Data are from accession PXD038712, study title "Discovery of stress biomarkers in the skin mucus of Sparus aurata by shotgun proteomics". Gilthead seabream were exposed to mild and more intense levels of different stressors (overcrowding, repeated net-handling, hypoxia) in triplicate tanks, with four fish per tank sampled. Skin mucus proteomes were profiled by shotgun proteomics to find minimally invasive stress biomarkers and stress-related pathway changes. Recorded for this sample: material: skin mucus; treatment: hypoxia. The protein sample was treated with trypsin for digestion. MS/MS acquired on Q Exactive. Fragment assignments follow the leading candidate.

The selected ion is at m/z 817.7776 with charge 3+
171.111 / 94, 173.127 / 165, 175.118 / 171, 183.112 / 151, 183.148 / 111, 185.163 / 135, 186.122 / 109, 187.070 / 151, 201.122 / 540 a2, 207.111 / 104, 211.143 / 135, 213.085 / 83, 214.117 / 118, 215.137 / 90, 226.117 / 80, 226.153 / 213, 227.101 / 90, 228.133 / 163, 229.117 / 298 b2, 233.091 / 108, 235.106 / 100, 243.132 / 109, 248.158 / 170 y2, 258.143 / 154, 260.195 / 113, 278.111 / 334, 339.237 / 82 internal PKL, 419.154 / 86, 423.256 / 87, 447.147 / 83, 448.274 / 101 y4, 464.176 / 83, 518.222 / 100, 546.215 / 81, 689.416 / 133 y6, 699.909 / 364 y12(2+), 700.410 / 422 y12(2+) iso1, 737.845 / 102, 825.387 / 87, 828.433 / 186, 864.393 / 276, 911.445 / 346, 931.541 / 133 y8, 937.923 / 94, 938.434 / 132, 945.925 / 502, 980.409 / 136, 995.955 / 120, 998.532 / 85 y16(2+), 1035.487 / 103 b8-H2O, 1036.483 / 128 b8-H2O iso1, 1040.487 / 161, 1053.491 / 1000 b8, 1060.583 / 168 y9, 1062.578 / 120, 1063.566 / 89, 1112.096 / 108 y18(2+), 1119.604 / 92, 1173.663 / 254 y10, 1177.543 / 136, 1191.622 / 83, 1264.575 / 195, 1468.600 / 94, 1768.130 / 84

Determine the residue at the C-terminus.
Lysine, K.

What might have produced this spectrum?
EVVQYYRDPKLELELQSLTK
Posterior probability: 99%
Another precursor seems to contribute: GEYNVYSTFQSHEPEFDYLK, charge 3, m/z 818.37; its peaks: 187.070 b2 | 260.195 y2 | 423.256 y3 | 464.176 b4 | 911.445 y7 | 1040.487 y8 | 1177.543 y9 | 1264.575 y10